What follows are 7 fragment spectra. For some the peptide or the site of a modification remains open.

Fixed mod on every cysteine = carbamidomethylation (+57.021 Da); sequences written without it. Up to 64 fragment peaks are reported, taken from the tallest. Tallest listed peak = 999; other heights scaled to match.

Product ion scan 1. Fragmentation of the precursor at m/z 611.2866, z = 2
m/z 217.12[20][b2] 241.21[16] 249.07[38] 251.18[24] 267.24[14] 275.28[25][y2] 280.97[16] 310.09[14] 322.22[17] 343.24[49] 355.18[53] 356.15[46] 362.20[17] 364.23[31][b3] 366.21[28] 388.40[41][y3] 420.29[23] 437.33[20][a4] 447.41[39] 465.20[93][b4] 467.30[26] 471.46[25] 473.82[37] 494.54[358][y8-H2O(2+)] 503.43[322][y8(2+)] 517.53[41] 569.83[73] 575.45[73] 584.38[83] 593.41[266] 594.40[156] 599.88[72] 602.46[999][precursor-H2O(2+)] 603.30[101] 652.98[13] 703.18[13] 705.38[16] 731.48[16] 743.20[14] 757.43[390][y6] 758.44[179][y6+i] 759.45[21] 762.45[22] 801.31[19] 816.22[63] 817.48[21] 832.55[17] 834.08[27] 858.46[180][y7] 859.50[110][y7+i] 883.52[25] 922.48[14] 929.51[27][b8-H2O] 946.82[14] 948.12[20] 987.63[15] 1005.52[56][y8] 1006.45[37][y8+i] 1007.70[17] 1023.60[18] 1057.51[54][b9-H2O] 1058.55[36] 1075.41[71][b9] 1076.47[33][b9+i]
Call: SEM[Oxidation]TPE[Methyl]ELQK (85%)
Share of listed intensity explained: 63%
Cleavages seen: 6 of 9
Observed mass: 1220.559 Da

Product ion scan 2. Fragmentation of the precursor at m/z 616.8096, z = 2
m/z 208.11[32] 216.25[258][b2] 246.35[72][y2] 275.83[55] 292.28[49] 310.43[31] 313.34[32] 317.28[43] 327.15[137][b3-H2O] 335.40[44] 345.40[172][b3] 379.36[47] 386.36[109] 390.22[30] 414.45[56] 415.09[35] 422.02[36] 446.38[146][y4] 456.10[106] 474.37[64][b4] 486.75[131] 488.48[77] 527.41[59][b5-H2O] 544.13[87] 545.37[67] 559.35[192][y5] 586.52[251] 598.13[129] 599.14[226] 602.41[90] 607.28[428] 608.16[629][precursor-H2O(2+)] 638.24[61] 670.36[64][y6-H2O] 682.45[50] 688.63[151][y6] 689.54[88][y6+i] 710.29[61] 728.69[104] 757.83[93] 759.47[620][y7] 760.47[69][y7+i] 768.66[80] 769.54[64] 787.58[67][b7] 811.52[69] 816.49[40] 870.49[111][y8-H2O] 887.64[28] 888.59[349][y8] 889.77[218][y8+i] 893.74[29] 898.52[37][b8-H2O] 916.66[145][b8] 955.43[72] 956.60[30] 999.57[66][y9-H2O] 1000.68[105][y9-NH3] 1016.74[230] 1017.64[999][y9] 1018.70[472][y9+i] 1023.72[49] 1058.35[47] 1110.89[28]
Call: SKEQ[Deamidated]AELEAAR (99%)
Share of listed intensity explained: 61%
Cleavages seen: 8 of 10
Observed mass: 1231.605 Da

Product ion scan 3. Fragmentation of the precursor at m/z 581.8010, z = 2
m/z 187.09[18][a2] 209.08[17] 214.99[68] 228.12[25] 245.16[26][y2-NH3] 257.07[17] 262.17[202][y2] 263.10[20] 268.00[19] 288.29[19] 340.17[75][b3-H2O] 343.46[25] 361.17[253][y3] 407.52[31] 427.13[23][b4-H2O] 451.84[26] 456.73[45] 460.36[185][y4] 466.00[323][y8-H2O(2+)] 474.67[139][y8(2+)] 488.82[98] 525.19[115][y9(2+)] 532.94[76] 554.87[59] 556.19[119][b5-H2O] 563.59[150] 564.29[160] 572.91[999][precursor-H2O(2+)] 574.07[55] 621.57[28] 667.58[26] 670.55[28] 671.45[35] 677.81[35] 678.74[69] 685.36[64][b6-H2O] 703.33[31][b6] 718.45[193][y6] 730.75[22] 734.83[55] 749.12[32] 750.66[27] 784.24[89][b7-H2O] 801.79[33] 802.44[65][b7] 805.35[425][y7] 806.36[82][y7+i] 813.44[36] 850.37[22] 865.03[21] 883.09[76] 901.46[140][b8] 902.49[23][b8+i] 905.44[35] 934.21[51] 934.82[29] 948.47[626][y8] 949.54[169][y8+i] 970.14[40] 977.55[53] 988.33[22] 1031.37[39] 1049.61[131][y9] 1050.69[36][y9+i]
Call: ITE[Methyl]SEEVVSR (90%)
Share of listed intensity explained: 73%
Cleavages seen: 7 of 9
Observed mass: 1161.587 Da

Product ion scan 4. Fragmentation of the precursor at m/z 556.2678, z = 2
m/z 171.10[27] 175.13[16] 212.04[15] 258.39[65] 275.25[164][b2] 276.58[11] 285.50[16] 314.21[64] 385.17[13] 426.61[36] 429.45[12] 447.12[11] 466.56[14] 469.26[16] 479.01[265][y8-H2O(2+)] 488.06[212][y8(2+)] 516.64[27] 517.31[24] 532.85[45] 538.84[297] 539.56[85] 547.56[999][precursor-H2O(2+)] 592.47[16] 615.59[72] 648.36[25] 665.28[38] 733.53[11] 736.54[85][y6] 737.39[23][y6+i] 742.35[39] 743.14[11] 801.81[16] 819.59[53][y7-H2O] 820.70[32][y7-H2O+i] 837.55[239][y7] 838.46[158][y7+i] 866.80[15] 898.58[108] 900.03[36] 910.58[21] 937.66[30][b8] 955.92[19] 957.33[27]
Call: HHTAAFE[Methyl]ER (45%); alternatively HHTAAFEE[Methyl]R (45%)
Observed mass: 1110.521 Da

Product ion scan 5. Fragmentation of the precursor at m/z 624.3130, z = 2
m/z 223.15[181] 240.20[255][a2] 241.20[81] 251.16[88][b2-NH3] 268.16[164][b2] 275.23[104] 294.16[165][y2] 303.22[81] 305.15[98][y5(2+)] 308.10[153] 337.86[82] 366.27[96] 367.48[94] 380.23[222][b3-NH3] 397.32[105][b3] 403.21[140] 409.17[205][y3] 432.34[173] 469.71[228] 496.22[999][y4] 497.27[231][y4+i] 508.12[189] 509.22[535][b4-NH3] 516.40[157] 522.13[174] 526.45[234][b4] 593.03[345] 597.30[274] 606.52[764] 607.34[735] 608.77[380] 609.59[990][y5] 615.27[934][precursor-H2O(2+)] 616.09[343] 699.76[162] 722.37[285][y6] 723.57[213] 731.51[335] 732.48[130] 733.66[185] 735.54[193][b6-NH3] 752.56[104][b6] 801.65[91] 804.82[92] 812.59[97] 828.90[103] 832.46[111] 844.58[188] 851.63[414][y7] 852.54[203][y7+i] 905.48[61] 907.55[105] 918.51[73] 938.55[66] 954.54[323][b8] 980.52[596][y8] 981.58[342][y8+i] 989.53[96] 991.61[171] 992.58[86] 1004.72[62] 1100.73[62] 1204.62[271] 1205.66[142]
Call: [Delta:H(2)C(2)]-QLEELLSDM[Oxidation]K (60%)
Observed mass: 1246.611 Da

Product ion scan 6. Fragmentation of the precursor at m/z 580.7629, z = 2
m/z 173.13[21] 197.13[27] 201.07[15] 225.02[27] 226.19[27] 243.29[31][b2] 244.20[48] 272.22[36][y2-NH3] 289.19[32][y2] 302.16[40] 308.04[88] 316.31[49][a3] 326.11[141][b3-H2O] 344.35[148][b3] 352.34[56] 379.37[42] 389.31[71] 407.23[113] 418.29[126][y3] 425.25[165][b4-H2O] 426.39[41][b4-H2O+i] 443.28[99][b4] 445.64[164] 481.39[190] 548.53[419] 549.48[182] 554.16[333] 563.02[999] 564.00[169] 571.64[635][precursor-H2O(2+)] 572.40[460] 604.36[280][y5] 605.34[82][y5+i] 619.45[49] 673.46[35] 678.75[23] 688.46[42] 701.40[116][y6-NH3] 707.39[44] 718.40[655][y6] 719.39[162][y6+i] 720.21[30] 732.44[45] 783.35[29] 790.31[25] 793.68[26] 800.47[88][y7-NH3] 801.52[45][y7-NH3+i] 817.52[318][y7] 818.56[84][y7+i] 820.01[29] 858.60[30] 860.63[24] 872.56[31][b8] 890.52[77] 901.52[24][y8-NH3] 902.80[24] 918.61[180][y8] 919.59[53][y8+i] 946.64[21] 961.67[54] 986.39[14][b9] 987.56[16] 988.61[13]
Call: [Acetyl]-EATVNGEENR (75%)
Observed mass: 1159.511 Da

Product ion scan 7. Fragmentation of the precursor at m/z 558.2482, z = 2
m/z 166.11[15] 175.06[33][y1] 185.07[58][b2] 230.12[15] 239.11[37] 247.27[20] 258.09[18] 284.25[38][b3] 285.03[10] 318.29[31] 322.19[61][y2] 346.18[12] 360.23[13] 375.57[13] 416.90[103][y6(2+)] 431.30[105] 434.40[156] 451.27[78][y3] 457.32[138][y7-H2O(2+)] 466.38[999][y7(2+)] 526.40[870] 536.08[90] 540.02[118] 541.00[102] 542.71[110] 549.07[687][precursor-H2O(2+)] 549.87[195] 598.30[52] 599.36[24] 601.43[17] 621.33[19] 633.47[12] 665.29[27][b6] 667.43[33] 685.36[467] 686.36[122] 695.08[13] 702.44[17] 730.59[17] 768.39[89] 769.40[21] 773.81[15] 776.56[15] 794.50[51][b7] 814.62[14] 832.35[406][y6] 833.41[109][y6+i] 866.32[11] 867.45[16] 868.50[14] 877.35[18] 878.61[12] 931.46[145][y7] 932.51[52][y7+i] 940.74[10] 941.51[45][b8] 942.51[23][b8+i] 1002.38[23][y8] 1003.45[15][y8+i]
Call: LAVM[Dioxidation]SMEM[Oxidation]R (65%); alternatively LAVMSM[Dioxidation]EM[Oxidation]R (25%)
Observed mass: 1114.482 Da

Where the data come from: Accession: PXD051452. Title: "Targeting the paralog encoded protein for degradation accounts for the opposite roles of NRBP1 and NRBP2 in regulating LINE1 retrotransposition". The sample analysed here came from Homo sapiens. CHAPS lysis, anti-NRBP1/2 or IgG immunoprecipitation on Protein G Dynabeads, 4–12% Bis-Tris gel, in-gel trypsin digestion; nanoLC C18 on LTQ Orbitrap XL (TOP5) or Orbitrap Elite (TOP25), data-dependent acquisition. Digested with trypsin. Low-resolution MS/MS; allow 0.5 m/z on fragment masses.